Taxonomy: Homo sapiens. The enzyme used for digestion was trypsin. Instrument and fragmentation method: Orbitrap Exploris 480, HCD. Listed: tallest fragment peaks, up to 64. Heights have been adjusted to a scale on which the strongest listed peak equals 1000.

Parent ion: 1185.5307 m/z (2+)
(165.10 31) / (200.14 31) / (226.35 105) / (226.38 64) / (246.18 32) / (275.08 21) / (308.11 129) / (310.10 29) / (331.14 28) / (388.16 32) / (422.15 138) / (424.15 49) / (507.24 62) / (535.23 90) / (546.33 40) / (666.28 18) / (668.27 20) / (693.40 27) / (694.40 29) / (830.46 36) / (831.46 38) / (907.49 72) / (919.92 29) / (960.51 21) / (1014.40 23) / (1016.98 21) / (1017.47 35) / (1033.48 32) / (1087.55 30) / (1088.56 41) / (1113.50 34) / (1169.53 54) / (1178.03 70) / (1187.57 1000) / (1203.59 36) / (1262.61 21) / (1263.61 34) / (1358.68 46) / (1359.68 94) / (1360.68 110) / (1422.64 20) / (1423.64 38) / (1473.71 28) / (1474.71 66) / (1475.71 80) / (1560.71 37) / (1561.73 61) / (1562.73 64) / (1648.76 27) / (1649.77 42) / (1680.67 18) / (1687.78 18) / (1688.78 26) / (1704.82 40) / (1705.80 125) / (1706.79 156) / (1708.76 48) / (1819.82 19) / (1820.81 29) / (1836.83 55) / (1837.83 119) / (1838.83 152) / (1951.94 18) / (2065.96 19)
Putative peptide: FC(cam)NIMGSSN(deam)GVDQEHFSNVVK
Confidence: 0.80
Runners-up: FC(cam)NIMGSSNGVDQ(deam)EHFSNVVK (prob. 0.15)
The site of the modification is ambiguous.
Measured neutral mass: 2369.047 Da
Labelled peaks, assuming the first: 246.18 (y2), 308.11 (b2), 422.15 (b3), 507.24 (a4), 535.23 (b4), 546.33 (y5), 666.28 (b5), 693.40 (y6), 830.46 (y7), 831.46 (y7 isotope), 1087.55 (y9), 1358.68 (y12), 1473.71 (y13), 1560.71 (y14), 1687.78 (y16-NH3), 1688.78 (y16-NH3 isotope)